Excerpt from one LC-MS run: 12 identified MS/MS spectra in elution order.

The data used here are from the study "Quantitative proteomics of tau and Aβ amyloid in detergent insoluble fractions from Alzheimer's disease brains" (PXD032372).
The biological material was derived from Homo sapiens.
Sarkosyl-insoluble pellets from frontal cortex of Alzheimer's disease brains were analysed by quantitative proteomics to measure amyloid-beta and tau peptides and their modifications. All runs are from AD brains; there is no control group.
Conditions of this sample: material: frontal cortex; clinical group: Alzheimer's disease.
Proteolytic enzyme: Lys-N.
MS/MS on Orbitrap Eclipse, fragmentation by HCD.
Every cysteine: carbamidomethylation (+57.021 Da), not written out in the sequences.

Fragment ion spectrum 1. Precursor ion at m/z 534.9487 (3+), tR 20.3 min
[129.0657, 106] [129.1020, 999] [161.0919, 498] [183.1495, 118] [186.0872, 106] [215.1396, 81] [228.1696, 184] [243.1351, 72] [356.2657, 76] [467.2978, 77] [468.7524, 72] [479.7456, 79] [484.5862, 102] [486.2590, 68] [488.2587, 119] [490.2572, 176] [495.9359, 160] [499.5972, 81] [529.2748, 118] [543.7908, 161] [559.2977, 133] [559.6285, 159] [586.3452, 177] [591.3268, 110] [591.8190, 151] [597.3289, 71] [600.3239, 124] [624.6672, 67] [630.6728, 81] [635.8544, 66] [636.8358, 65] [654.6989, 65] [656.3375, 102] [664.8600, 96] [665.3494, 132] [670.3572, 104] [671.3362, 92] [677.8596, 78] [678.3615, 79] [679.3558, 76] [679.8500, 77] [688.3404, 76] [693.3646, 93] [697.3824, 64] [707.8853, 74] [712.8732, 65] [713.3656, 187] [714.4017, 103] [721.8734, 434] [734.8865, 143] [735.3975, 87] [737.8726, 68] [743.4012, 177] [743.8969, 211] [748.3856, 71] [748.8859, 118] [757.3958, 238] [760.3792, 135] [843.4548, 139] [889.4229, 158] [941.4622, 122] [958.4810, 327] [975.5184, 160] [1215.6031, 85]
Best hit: KVKETQEDKLEGGAA - 0.99
Formula: C67H115N19O26
Intensity explained: 53%
Bonds covered: 13 of 14
Residues the ladder does not order: E4-T5
Annotated peaks: 161.0919 y2 | 721.8734 b13^2 | 958.4810 b8 | 757.3958 b14^2 | 713.3656 b13-NH3^2 | 228.1696 b2 | 586.3452 b5 | 543.7908 b9^2 | 889.4229 y9 | 591.8190 b10-NH3^2 | 843.4548 b7 | 760.3792 y8 | 600.3239 b10^2 | 941.4622 b8-NH3 | 748.8859 b14-NH3^2 | 529.2748 precursor-NH3^3 | 591.3268 b10-H2O^2 | 129.0657 int GA | 186.0872 int GGA | 714.4017 b6 | 656.3375 b11-NH3^2 | 664.8600 b11^2 | 693.3646 b12^2 | 215.1396 int LE-CO | 479.7456 b8^2 | 467.2978 b4-H2O | 356.2657 b3 | 688.3404 y13^2 | 243.1351 int LE | 748.3856 b14-H2O^2 | 737.8726 y14^2 | 712.8732 b13-H2O^2 | 697.3824 b6-NH3

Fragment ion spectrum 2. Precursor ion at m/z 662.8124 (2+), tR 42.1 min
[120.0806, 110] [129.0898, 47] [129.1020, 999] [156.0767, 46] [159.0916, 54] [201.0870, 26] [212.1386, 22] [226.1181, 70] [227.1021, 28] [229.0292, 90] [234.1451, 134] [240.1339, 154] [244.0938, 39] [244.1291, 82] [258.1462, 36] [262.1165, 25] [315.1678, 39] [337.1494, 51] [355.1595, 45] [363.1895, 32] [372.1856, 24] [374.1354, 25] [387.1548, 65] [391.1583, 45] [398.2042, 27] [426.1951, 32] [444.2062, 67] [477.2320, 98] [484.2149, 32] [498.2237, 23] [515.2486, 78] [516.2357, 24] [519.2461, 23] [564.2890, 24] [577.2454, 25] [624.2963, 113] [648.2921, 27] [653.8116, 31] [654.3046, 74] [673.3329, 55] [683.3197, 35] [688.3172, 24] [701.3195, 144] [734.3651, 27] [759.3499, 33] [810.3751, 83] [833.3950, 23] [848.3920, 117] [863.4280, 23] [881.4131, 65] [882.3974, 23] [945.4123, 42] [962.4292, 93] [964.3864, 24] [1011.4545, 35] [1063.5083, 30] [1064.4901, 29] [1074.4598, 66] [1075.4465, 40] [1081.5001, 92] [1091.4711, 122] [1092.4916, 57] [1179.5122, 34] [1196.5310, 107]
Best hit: KDAEAWFNEKS - 0.99
Formula: C59H85N15O20
Intensity explained: 56%
Bonds covered: 9 of 10
Residues the ladder does not order: K10-S11
Annotated peaks: 240.1339 int EK-H2O | 701.3195 b6 | 234.1451 y2 | 1091.4711 b9 | 848.3920 b7 | 624.2963 y5 | 120.0806 Imm-F | 1196.5310 y10 | 477.2320 y4 | 962.4292 b8 | 1081.5001 y9 | 810.3751 y6 | 244.1291 b2 | 515.2486 b5 | 654.3046 precursor-NH3^2 | 226.1181 b2-H2O | 444.2062 b4 | 1074.4598 b9-NH3 | 881.4131 y7 | 673.3329 a6 | 159.0916 Imm-W | 391.1583 int FNE | 945.4123 b8-NH3 | 244.0938 int NE | 315.1678 b3 | 258.1462 int EK | 683.3197 b6-H2O | 1179.5122 y10-NH3 | 363.1895 y3 | 426.1951 b4-H2O | 653.8116 precursor-H2O^2 | 227.1021 b2-NH3 | 201.0870 int AE | 262.1165 int FN | 372.1856 int NEK | 498.2237 b5-NH3

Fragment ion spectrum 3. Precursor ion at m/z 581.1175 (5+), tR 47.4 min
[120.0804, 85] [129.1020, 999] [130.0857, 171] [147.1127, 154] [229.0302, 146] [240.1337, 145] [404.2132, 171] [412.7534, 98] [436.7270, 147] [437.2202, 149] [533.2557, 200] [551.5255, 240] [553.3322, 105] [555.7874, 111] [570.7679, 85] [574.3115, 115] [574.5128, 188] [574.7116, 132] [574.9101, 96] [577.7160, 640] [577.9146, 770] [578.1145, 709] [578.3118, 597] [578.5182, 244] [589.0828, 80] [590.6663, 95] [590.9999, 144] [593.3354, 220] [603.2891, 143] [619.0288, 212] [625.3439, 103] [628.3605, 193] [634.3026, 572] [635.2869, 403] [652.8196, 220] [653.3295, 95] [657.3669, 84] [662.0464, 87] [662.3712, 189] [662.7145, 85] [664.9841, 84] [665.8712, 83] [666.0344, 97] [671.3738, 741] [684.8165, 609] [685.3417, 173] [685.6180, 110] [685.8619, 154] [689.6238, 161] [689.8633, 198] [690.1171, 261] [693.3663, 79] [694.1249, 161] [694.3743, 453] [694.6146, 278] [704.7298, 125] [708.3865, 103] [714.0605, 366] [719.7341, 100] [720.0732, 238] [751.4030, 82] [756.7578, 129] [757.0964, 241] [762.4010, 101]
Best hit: KNVVGARRSSWRVVSSIEQKTEGAEK - 0.90
Formula: C123H209N41O40
Intensity explained: 50%
Bonds covered: 8 of 25
Residues the ladder does not order: K1-S16, G23-E25
Annotated peaks: 129.1020 y1-H2O | 577.9146 precursor-NH3^5 isotope | 671.3738 b18^3 | 578.1145 precursor-NH3^5 2nd isotope | 577.7160 precursor-NH3^5 | 578.3118 precursor-NH3^5 3rd isotope | 634.3026 y6 | 714.0605 b19^3 | 757.0964 b20^3 isotope | 533.2557 y5 | 628.3605 b17^3 | 404.2132 y4 | 130.0857 y1-NH3 | 147.1127 y1 | 437.2202 y8-NH3^2 | 436.7270 y8-H2O^2 | 590.9999 b16^3 isotope | 756.7578 b20^3 | 762.4010 y7 | 590.6663 b16^3

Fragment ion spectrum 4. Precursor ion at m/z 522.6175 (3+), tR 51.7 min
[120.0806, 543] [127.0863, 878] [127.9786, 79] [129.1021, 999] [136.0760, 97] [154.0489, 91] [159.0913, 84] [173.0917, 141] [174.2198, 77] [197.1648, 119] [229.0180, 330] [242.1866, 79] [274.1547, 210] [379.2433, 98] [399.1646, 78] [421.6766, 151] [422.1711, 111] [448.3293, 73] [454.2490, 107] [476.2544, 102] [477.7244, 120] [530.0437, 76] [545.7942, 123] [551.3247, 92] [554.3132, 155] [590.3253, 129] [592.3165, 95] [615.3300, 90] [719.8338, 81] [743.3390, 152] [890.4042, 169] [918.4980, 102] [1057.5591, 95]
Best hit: KISM(ox)PDVDLHLKGP - 0.90
Formula: C69H116N18O21S
Intensity explained: 9%
Bonds covered: 4 of 13
Residues the ladder does not order: K1-I2, S3-M4, P5-L9, H10-K12, G13-P14
Annotated peaks: 173.0917 y2 | 545.7942 y10^2 | 476.2544 b4 | 551.3247 y5 | 242.1866 b2

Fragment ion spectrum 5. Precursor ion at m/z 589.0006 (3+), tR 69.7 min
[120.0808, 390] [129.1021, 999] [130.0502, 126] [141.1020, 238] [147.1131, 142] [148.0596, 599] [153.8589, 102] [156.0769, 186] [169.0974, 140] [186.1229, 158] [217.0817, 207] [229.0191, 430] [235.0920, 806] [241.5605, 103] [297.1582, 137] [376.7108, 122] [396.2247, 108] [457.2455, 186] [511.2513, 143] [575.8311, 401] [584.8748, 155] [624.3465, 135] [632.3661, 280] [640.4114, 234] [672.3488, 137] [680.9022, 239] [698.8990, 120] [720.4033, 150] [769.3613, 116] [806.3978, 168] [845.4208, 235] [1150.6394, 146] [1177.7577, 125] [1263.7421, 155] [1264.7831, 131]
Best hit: KKGVNLPGAAVDLPAVSE - 0.90
Formula: C78H133N21O25
Intensity explained: 60%
Bonds covered: 7 of 17
Residues the ladder does not order: G3-L6, P7-D12, A15-V16
Annotated peaks: 129.1021 b2^2 | 235.0920 y2 | 148.0596 y1 | 575.8311 b12^2 | 632.3661 b13^2 | 680.9022 b14^2 | 141.1020 int PA-CO | 640.4114 b6 | 217.0817 y2-H2O | 186.1229 int KG | 1263.7421 b13 | 1150.6394 b12 | 511.2513 int PGAAVD | 169.0974 int PA | 130.0502 y1-H2O | 396.2247 int PGAAV

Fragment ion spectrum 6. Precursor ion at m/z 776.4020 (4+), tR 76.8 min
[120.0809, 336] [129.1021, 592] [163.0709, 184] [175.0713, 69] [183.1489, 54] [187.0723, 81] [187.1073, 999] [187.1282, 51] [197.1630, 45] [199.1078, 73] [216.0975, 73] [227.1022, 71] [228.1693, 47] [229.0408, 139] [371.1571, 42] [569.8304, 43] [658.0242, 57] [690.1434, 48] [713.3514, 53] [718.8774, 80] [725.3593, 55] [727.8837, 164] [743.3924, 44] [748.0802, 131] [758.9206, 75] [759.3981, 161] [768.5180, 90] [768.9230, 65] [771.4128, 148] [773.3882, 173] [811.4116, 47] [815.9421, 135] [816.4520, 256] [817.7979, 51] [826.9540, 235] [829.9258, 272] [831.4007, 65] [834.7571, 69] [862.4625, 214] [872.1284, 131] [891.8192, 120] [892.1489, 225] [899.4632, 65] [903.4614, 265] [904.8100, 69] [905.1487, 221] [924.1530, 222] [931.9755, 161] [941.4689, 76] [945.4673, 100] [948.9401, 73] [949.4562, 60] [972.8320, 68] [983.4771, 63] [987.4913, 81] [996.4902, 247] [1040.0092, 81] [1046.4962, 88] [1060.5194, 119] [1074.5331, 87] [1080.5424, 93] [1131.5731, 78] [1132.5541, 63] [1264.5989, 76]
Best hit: KVLENAEGARTTPSVVAFTADGERLVGM(ox)PA - 0.90
Formula: C133H220N38O45S
Intensity explained: 30%
Bonds covered: 10 of 29
Residues the ladder does not order: K1-V2, L3-G8, A9-S14, F18-T19, G22-V26, G27-M28, P29-A30
Annotated peaks: 187.1073 y2 | 120.0809 Imm-F | 826.9540 b16^2 | 862.4625 b17^2 | 727.8837 b14^2 | 1060.5194 y10 | 945.4673 y9 | 718.8774 b14-H2O^2 | 1131.5731 y22^2 | 904.8100 b26^3 | 972.8320 b28^3 | 658.0242 b19^3 | 228.1693 b2

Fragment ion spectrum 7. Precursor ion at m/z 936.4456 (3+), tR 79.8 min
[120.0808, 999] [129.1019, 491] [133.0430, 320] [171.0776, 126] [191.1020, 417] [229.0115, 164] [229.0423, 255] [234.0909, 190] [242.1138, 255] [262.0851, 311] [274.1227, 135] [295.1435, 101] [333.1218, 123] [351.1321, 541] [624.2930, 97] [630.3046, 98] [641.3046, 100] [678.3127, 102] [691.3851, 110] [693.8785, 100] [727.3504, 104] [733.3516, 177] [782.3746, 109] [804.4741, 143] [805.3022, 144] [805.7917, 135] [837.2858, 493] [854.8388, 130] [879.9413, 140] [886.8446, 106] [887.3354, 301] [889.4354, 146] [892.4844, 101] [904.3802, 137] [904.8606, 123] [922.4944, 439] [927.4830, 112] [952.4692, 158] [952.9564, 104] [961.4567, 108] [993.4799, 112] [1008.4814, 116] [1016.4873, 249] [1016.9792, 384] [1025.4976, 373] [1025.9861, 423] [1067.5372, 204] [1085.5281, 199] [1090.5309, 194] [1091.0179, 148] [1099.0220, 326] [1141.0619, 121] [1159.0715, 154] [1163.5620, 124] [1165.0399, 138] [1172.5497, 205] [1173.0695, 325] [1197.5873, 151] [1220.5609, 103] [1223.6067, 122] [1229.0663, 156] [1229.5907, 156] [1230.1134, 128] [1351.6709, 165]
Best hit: KHTGPGILSM(ox)ANAGPNTNGSQFFICTA - 0.90
Formula: C120H187N35O39S2
Intensity explained: 38%
Bonds covered: 11 of 26
Residues the ladder does not order: K1-I7, S9-N12, A13-G14, P15-N18, G19-S20, T26-A27
Annotated peaks: 120.0808 Imm-F | 351.1321 y3 | 191.1020 y2 | 1016.9792 b21-NH3^2 | 1025.4976 b21^2 | 1099.0220 b22^2 | 133.0430 Imm-C(cam) | 1016.4873 b21-H2O^2 | 1172.5497 b23^2 | 1351.6709 b14 | 889.4354 b18^2 | 804.4741 b8 | 1163.5620 b23-H2O^2 | 333.1218 y3-H2O | 1223.6067 b12 | 691.3851 b7 | 961.4567 b20^2 | 952.9564 b20-NH3^2

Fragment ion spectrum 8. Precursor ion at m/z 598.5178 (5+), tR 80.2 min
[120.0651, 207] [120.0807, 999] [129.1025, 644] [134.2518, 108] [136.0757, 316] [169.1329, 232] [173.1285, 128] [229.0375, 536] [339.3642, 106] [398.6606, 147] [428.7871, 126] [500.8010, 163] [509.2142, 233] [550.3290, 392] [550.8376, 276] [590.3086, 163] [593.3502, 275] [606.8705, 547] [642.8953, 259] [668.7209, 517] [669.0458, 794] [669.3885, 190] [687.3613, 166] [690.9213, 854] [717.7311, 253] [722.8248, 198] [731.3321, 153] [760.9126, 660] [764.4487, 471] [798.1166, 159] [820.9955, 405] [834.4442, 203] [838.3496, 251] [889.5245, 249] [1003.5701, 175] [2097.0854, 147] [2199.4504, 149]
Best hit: KCGYAGSNFPEHIFPALVGRPIIRSTT - 0.90
Formula: C135H210N38O37S
Intensity explained: 55%
Bonds covered: 11 of 26
Residues the ladder does not order: K1-Y4, A5-N8, P10-E11, P15-A16, G19-T26
Annotated peaks: 120.0807 Imm-F | 690.9213 y13^2 | 606.8705 y11^2 | 668.7209 y18^3 | 764.4487 y14^2 | 820.9955 y15^2 | 550.3290 y10^2 | 136.0757 Imm-Y | 593.3502 y16^3 | 717.7311 y19^3 | 838.3496 b8 | 889.5245 y16^2 | 509.2142 b4 | 120.0651 y1 | 722.8248 b13-NH3^2 | 500.8010 y9^2 | 731.3321 b13^2

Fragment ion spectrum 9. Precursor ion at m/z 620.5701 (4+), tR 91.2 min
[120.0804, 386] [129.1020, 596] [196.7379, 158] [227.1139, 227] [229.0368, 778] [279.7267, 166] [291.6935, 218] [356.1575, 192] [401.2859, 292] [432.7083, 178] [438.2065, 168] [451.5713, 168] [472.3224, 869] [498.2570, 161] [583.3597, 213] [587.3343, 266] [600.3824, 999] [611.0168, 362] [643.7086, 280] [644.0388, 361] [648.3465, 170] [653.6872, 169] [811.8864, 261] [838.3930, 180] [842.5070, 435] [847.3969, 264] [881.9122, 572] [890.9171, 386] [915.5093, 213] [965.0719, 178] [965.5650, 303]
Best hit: KEQLM(ox)ASDDFGRDLASVQALLR - 0.90
Formula: C105H175N31O36S
Intensity explained: 43%
Bonds covered: 6 of 21
Residues the ladder does not order: K1-L14, L20-R22
Annotated peaks: 600.3824 y5 | 472.3224 y4 | 881.9122 b16-H2O^2 | 120.0804 Imm-F | 890.9171 b16^2 | 401.2859 y3 | 847.3969 b15^2 | 811.8864 b14^2 | 583.3597 y5-NH3 | 838.3930 b15-H2O^2

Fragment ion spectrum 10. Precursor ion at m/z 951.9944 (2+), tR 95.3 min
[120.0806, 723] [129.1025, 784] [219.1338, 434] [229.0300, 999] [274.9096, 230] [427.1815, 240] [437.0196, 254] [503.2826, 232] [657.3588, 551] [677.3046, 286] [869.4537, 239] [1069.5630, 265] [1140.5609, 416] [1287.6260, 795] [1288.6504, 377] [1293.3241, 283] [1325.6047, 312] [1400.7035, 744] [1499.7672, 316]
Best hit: KELASQPDVDGFLVGGASL - 0.90
Formula: C84H135N21O29
Intensity explained: 55%
Bonds covered: 7 of 18
Residues the ladder does not order: K1-Q6, P7-D8, V9-G11, G15-A17, S18-L19
Annotated peaks: 1287.6260 b12 | 1400.7035 b13 | 120.0806 Imm-F | 657.3588 b6 | 219.1338 y2 | 1140.5609 b11 | 1499.7672 b14 | 427.1815 int PDVD | 869.4537 b8 | 503.2826 y6

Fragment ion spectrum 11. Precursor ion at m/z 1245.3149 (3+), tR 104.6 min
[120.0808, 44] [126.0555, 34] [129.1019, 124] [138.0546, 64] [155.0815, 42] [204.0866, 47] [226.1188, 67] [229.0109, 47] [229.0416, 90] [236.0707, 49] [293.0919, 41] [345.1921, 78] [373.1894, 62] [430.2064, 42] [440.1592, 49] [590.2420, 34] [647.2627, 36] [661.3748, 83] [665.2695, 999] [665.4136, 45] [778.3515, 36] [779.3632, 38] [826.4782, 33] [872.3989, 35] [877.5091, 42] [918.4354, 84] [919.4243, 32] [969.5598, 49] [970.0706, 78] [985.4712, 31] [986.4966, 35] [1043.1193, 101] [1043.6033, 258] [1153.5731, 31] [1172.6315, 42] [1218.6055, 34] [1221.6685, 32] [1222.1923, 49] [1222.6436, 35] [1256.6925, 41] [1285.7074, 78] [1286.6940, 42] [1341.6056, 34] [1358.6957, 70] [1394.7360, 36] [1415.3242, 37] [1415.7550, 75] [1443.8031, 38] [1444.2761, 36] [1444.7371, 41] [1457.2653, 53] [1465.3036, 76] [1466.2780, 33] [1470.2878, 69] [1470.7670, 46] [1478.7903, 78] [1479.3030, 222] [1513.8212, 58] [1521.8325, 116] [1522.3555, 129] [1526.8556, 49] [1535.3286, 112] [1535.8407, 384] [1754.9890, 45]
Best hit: KLPANHPLLTGQRVLDALFPCVQGGTTAIPGAFGCG - 0.90
Formula: C166H265N47O47S2
Intensity explained: 49%
Bonds covered: 9 of 35
Residues the ladder does not order: K1-H6, P7-D16, A17-L18, P20-A28, P30-A32, C35-G36
Annotated peaks: 665.2695 y7 | 1535.8407 b29^2 isotope | 1479.3030 b28^2 isotope | 1535.3286 b29^2 | 1043.1193 b19^2 | 661.3748 b6 | 1478.7903 b28^2 | 1470.2878 b28-NH3^2 | 226.1188 int PGA | 440.1592 y4 | 236.0707 y2 | 969.5598 b18^2 | 120.0808 Imm-F | 430.2064 int PGAFG | 877.5091 b16^2 | 293.0919 y3 | 778.3515 y8 | 590.2420 int PGAFGC

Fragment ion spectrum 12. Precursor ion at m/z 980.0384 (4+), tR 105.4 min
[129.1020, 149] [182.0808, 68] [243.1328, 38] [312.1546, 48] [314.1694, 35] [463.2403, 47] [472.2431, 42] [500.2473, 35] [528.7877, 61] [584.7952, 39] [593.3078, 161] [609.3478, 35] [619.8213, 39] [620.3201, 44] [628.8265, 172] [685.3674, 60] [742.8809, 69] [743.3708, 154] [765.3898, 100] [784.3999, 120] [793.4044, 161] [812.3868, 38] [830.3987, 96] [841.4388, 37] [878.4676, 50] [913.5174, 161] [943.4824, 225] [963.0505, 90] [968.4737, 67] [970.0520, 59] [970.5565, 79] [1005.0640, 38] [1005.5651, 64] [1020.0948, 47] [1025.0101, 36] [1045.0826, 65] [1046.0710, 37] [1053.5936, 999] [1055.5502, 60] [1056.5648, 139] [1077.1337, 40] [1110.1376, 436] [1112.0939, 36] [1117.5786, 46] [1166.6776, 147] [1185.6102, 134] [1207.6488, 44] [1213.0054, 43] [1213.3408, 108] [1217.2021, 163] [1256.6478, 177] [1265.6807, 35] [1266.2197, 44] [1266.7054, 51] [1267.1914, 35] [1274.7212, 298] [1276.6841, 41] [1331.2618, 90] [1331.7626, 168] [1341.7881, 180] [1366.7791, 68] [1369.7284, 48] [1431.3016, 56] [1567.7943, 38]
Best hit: KEGNASGVSLLEALDTILPPTRPTDKPLRLPLQDVY - 0.90
Formula: C175H290N46O55
Intensity explained: 78%
Bonds covered: 16 of 35
Residues the ladder does not order: K1-A5, S6-V8, P20-D25, K26-D34
Annotated peaks: 1053.5936 y18^2 | 1110.1376 y19^2 | 1274.7212 y22^2 | 943.4824 b10 | 1341.7881 y11 | 1256.6478 b13 | 628.8265 b13^2 | 1331.7626 y23^2 isotope | 1217.2021 y21^2 | 593.3078 b12^2 | 793.4044 b16^2 | 743.3708 b8 | 1166.6776 y20^2 | 1056.5648 b11 | 1185.6102 b12 | 784.3999 b16-H2O^2 | 1213.3408 b34^3 isotope | 830.3987 b9 | 1331.2618 y23^2 | 742.8809 b15^2 | 182.0808 y1 | 1366.7791 y24^2 | 1005.5651 y17^2 isotope | 528.7877 b11^2 | 685.3674 b14^2 | 1431.3016 y25^2 | 1369.7284 b14 | 463.2403 b10-H2O^2 | 620.3201 b13-NH3^2 | 1213.0054 b34^3 | 472.2431 b10^2 | 619.8213 b13-H2O^2 | 584.7952 b12-NH3^2 | 1567.7943 b16-H2O | 812.3868 b9-H2O | 243.1328 int LE | 1005.0640 y17^2 | 841.4388 b17-NH3^2 | 314.1694 int LEA | 500.2473 b5